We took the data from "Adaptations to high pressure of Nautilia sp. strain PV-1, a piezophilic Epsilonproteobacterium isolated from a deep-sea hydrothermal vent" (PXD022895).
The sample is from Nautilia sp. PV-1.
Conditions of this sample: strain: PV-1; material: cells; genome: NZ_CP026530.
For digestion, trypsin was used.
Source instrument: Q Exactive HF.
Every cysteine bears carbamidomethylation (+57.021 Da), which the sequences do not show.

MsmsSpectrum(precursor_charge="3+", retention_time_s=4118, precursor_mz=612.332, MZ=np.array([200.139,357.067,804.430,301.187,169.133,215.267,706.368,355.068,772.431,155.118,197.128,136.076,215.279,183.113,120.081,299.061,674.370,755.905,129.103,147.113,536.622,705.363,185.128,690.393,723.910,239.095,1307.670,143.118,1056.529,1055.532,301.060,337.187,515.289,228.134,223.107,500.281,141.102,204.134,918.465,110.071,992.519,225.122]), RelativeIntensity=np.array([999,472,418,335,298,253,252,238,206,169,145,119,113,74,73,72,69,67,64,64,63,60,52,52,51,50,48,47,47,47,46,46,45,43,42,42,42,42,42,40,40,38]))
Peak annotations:
y1: 147.113
y2: 204.134
y3: 301.187
y6: 705.363
y7: 804.430
y8: 918.465
y9: 1055.532
y13²⁺: 706.368
y14²⁺: 755.905
y15³⁺: 536.622
b2: 228.134
y1-H2O: 129.103
y13-CH4SO²⁺: 674.370
y14-CH4SO²⁺: 723.910
a2: 200.139
int. PV-CO: 169.133
int. PV: 197.128
imm H: 110.071
y9 isotope: 1056.529
Best hit: NIPVGTVVHNVEM[+15.9949]KPGK
ID confidence: confident, 99%
Calculated mass: 1833.9771 Da
Matched intensity: 57%
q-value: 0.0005
Precursor neutral mass: 1833.974 Da